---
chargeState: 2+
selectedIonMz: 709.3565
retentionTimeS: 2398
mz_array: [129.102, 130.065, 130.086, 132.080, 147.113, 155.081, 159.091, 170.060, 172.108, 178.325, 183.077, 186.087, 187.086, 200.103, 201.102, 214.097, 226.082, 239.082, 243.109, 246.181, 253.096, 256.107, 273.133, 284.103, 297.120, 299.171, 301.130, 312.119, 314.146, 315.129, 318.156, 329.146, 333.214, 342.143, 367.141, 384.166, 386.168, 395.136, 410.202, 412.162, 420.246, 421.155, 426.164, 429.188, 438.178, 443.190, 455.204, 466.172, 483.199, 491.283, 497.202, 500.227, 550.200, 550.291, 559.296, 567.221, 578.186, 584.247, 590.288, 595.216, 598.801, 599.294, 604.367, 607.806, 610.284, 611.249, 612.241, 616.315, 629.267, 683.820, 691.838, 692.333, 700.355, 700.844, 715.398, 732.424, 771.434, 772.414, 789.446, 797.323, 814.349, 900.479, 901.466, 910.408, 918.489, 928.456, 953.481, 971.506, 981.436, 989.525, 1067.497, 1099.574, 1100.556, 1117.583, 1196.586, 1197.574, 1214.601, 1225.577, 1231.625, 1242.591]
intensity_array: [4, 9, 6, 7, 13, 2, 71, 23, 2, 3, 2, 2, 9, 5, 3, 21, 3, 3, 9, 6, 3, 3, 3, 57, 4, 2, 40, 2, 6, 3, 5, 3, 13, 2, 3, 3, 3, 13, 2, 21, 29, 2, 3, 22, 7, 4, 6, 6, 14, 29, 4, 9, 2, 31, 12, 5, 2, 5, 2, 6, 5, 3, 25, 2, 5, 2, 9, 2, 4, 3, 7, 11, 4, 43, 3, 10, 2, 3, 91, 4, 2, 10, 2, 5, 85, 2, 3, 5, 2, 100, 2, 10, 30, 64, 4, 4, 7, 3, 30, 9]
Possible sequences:
#1 WNQAEGQLASSVK, 99%
Modifications: none
Calculated mass: 1416.6997 Da
Share of listed intensity explained: 81%
Neutral mass: 1416.698 Da
Residues whose order the peaks leave open: none
Identified fragments:
129.102	y1-H2O
130.086	y1-NH3
147.113	y1
159.091	immonium W
172.108	internal QA-CO
186.087	internal GQ
200.103	internal QA
243.109	internal NQ
246.181	y2
273.133	a2
284.103	b2-NH3
297.120	internal EGQ-H2O
299.171	internal GQL
301.130	b2
314.146	internal NQA
315.129	internal EGQ
329.146	internal QAE
333.214	y3
386.168	internal QAEG
412.162	b3-NH3
420.246	y4
429.188	b3
443.190	internal NQAE
483.199	b4-NH3
491.283	y5
500.227	b4
550.291	y11-H2O^2+
559.296	y11^2+
604.367	y6
607.806	y12-NH3^2+
612.241	b5-NH3
616.315	y12^2+
629.267	b5
700.355	prec-H2O^2+
700.844	prec-NH3^2+
715.398	y7-NH3
732.424	y7
771.434	y8-H2O
772.414	y8-NH3
789.446	y8
797.323	b7-NH3
814.349	b7
900.479	y9-H2O
901.466	y9-NH3
910.408	b8-NH3
918.489	y9
981.436	b9-NH3
989.525	y10
1067.497	b10-H2O
1099.574	y11-H2O
1100.556	y11-NH3
1117.583	y11
1214.601	y12-NH3
1231.625	y12

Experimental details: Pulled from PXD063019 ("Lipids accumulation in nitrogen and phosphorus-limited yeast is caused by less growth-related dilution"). Species in the dataset: Yarrowia lipolytica and Rhodotorula toruloides. Sample conditions: strain: IFO0880; material: cells; method: label-free data-dependent acquisition, Orbitrap Fusion Lumos. The enzyme used for digestion was trypsin. Fragmentation used: HCD.